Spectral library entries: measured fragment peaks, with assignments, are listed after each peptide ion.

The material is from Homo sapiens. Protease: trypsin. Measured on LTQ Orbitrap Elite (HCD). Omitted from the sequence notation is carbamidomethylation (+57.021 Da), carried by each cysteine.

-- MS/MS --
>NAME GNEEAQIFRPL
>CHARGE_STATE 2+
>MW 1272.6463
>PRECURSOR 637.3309
110.071 (23)
120.081 (41) immonium F
129.102 (25)
155.045 (23) b2-NH3
172.071 (61) b2
229.154 (35) y2
284.086 (31) b3-NH3
301.113 (36) b3
385.255 (26) y3
532.323 (66) y4
645.408 (65) y5
773.466 (77) y6
844.502 (100) y7
973.545 (57) y8
1045.504 (36) b9
1102.582 (25) y9
ID confidence: 0.99